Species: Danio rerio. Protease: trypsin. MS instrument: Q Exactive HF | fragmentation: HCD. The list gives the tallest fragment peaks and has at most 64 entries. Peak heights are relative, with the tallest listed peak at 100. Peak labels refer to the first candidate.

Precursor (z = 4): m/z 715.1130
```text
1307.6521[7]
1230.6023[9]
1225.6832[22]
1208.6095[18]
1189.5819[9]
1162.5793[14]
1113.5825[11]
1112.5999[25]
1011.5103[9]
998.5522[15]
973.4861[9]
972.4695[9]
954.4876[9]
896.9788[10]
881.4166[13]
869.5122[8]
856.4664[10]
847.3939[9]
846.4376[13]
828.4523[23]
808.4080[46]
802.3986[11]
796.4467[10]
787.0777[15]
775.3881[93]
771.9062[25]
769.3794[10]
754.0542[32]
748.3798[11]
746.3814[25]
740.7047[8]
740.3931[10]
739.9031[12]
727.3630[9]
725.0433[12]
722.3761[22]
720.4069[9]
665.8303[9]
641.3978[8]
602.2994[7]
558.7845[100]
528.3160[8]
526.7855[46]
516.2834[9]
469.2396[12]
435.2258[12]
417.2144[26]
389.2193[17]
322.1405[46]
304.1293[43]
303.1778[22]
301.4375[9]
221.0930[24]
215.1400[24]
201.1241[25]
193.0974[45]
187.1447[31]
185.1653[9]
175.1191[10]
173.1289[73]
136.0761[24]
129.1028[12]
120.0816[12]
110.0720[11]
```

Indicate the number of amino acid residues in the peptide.
Peptide length = 27 residues.

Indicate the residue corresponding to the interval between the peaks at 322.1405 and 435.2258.
The gap is 113.0853, which matches leucine or isoleucine (L/I), residue mass 113.0841.

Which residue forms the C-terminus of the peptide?
R, that is, arginine.

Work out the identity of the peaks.
| m/z | ion |
|---|---|
| 175.1191 | y1+ |
| 303.1778 | y3+ |
| 558.7845 | y10++ |
| 665.8303 | y12++ |
| 722.3761 | y13++ |
| 771.9062 | y14++ |
| 828.4523 | y15++ |
| 896.9788 | y16++ |
| 1011.5103 | y18++ |
| 727.3630 | y20+++ |
| 746.3814 | y21+++ |
| 1162.5793 | y22++ |
| 775.3881 | y22+++ |
| 808.4080 | y23+++ |
| 221.0930 | b2+ |
| 322.1405 | b3+ |
| 435.2258 | b4+ |
| 526.7855 | y10-CH4SO++ |
| 796.4467 | y15-CH4SO++ |
| 304.1293 | b3-H2O+ |
| 417.2144 | b4-H2O+ |
| 516.2834 | b5-H2O+ |
| 193.0974 | a2+ |
| 187.1447 | TL-CO internal |
| 215.1400 | TL internal |
| 110.0720 | immonium H |
| 136.0761 | immonium Y |

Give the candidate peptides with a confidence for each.
1) GYTLVSGGTDNHLVLVDLRPQGM(+15.99)DGAR [99%]

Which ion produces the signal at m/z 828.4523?
Peak m/z 828.4523 -> y15++: the last 15 residues (LVLVDLRPQGMDGAR), charge 2+.

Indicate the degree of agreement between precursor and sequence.
The mass error is +1.4 ppm, as the calculated m/z is 715.1120.

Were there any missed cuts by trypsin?
Missed sites: 0.

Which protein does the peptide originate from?
glycine hydroxymethyltransferase (shmt2, A9LDD9), residues 357 to 383.